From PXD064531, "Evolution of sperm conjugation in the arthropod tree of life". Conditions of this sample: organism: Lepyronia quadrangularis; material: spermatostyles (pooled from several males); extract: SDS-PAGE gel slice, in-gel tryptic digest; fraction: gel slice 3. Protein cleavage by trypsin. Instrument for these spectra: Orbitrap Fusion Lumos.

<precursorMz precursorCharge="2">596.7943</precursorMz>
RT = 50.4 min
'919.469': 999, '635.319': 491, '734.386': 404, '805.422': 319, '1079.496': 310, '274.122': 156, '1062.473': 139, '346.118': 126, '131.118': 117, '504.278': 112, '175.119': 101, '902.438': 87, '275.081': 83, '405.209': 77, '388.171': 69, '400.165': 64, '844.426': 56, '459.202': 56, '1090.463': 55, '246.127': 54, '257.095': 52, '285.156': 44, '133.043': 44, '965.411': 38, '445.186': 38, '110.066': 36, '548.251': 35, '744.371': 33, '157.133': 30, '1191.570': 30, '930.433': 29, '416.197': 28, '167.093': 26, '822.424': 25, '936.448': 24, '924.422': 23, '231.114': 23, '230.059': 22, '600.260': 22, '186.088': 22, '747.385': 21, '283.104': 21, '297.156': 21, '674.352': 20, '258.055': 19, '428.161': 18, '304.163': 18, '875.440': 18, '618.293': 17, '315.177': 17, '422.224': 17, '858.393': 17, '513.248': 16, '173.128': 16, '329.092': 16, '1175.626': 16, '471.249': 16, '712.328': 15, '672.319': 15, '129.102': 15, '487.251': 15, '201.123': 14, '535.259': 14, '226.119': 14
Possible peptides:
1) IC[+57.0215]NAVMVTER | 99%
Mods: carbamidomethylation on C2; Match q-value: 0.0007
What each peak is:
'919.469': 999 (y8), '635.319': 491 (y5), '734.386': 404 (y6), '805.422': 319 (y7), '1079.496': 310 (y9), '274.122': 156 (b2), '1062.473': 139 (y9-NH3), '346.118': 126 (internal C[+57.0215]NA), '131.118': 117 (unassigned), '504.278': 112 (y4), '175.119': 101 (y1), '902.438': 87 (y8-NH3), '275.081': 83 (internal C[+57.0215]N), '405.209': 77 (y3), '388.171': 69 (unassigned), '400.165': 64 (unassigned), '844.426': 56 (unassigned), '459.202': 56 (b4), '1090.463': 55 (unassigned), '246.127': 54 (a2), '257.095': 52 (unassigned), '285.156': 44 (internal NAV), '133.043': 44 (immonium C(cam)), '965.411': 38 (unassigned), '445.186': 38 (internal C[+57.0215]NAV), '110.066': 36 (unassigned), '548.251': 35 (unassigned), '744.371': 33 (unassigned), '157.133': 30 (unassigned), '1191.570': 30 (unassigned), '930.433': 29 (unassigned), '416.197': 28 (internal NAVM), '167.093': 26 (unassigned), '822.424': 25 (unassigned), '936.448': 24 (unassigned), '924.422': 23 (unassigned), '231.114': 23 (internal VM), '230.059': 22 (unassigned), '600.260': 22 (unassigned), '186.088': 22 (internal NA), '747.385': 21 (unassigned), '283.104': 21 (unassigned), '297.156': 21 (unassigned), '674.352': 20 (unassigned), '258.055': 19 (unassigned), '428.161': 18 (unassigned), '304.163': 18 (y2), '875.440': 18 (unassigned), '618.293': 17 (y5-NH3), '315.177': 17 (unassigned), '422.224': 17 (unassigned), '858.393': 17 (unassigned), '513.248': 16 (unassigned), '173.128': 16 (internal VT-CO), '329.092': 16 (unassigned), '1175.626': 16 (unassigned), '471.249': 16 (unassigned), '712.328': 15 (unassigned), '672.319': 15 (unassigned), '129.102': 15 (unassigned), '487.251': 15 (y4-NH3), '201.123': 14 (internal VT), '535.259': 14 (unassigned), '226.119': 14 (unassigned)